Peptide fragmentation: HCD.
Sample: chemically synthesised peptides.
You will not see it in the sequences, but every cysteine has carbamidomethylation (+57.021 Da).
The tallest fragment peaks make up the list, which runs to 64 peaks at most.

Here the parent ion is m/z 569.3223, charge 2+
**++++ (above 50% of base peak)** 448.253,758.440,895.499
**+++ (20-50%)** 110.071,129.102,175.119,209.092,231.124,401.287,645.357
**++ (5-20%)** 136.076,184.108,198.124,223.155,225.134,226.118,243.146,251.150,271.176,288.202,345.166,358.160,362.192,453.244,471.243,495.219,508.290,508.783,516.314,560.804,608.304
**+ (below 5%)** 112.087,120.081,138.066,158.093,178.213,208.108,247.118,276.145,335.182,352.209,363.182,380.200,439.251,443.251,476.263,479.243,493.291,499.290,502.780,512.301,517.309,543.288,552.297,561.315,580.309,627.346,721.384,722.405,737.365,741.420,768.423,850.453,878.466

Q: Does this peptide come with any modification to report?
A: No.

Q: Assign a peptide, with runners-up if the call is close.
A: NKHLEDLIR (confidence 0.99)

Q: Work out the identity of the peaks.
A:
- Imm-H, 110.07
- Imm-R-NH3, 112.09
- y1-NH3, 158.09
- y1, 175.12
- internal HL-CO, 223.16
- b2-H2O, 225.13
- b2-NH3, 226.12
- b2, 243.15
- internal HL, 251.15
- y2-NH3, 271.18
- y2, 288.20
- a3, 352.21
- internal LED, 358.16
- b3-H2O, 362.19
- b3, 380.20
- y3, 401.29
- y7-H2O^2, 439.25
- y7^2, 448.25
- internal LEDL, 471.24
- b4-NH3, 476.26
- b4, 493.29
- internal HLED, 495.22
- y4-NH3, 499.29
- internal KHLE, 508.29
- y8^2, 512.30
- y4, 516.31
- prec-NH3^2, 560.80
- y5-H2O, 627.35
- y5, 645.36
- b6, 737.37
- y6-NH3, 741.42
- y6, 758.44
- y7-NH3, 878.47
- y7, 895.50

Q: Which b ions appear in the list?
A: b2, b3, b4 and b6.